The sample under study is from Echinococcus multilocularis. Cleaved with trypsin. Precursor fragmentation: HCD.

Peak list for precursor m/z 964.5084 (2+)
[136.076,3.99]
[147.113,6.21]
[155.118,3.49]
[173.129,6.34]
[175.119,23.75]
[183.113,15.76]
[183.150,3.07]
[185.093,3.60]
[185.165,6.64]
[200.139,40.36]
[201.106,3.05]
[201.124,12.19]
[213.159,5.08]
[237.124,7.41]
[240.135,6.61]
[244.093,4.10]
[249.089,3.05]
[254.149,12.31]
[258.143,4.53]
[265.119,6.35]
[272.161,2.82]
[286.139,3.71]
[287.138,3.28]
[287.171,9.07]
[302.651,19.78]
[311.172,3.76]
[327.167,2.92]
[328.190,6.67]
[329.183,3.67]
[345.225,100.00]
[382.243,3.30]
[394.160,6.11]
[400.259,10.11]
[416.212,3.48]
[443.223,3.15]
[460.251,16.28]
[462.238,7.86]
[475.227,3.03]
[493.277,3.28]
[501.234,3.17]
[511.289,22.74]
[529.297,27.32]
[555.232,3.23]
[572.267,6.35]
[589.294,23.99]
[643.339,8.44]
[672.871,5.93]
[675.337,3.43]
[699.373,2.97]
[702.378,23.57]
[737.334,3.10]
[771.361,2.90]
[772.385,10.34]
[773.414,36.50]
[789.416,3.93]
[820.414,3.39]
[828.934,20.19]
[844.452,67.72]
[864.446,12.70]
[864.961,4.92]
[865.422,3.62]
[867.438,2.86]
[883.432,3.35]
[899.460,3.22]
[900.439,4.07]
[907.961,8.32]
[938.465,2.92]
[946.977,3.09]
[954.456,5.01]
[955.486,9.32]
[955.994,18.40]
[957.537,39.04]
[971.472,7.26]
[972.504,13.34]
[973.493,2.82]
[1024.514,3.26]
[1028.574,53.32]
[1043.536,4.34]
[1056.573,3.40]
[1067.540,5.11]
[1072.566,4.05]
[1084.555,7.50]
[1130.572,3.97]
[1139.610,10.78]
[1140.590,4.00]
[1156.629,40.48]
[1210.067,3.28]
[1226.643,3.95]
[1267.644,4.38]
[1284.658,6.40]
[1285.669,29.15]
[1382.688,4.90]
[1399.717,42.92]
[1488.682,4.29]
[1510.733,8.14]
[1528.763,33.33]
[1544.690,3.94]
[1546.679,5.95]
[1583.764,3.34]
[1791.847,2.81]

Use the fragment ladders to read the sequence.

Given a precursor m/z of 964.5084 and a charge of 2+, the neutral mass equals 1927.002 Da.

The y-ion series, read from the C-terminus, with a start of 19.018 (water plus a proton):
y1 175.119: +156.101 = R
y3 345.225: +170.106 = a gap (could be A + V, or G + L/I, in either order)
y4 460.251: +115.026 = D
y5 589.294: +129.043 = E
y6 702.378: +113.084 = L/I
y7 773.414: +71.036 = A
y8 844.452: +71.038 = A
y9 957.537: +113.085 = L/I
y10 1028.574: +71.037 = A
y11 1156.629: +128.055 = Q
y12 1285.669: +129.040 = E
y13 1399.717: +114.048 = N
y14 1528.763: +129.046 = E
Interval from the last y ion to the full peptide (MH+): 399.25 = unidentified residues

b ladder (N-terminus first), start = proton (1.007):
b2 201.124: +200.117 = a gap (could be L/I + S, or T + V, in either order)
b3 272.161: +71.037 = A
b4 400.259: +128.098 = K
b5 529.297: +129.038 = E
b6 643.339: +114.042 = N
b7 772.385: +129.046 = E
b8 900.439: +128.054 = Q
b9 971.472: +71.033 = A
b10 1084.555: +113.083 = L/I
b12 1226.643: +142.088 = possibly A + A

Putting the steps together: <gap 200.117>AKENEQALAALED<gap 170.106>R. This is not a full sequence. Read L as L or I.

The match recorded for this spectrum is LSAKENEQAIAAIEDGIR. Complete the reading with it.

The gap of 200.117 is LS, calculated 200.116.
The gap of 170.106 is GI, calculated 170.106.
The whole peptide comes to 1927.001 Da, against 1927.002 measured.

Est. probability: 0.99
Fragment assignments:
173.129 a2
175.119 y1
183.113 b2-18
200.139 internal AK
201.124 b2
240.135 internal KE-18
244.093 internal EN
254.149 b3-18
258.143 internal KE
272.161 b3
286.139 internal DGI
287.171 internal SAK
311.172 internal AKE-18
329.183 internal AKE
345.225 y3
382.243 b4-18
400.259 b4
416.212 internal SAKE
443.223 y4-17
460.251 y4
501.234 internal KENE
511.289 b5-18
529.297 b5
572.267 y5-17
589.294 y5
643.339 b6
702.378 y6
772.385 b7
773.414 y7
820.414 y15-17^2
828.934 y15^2
844.452 y8
864.446 y16^2
899.460 y17-17^2
900.439 b8
907.961 y17^2
954.456 b9-17
955.994 p-17^2
957.537 y9
971.472 b9
1028.574 y10
1056.573 a10
1067.540 b10-17
1084.555 b10
1139.610 y11-17
1156.629 y11
1226.643 b12
1285.669 y12
1382.688 y13-17
1399.717 y13
1510.733 y14-18
1528.763 y14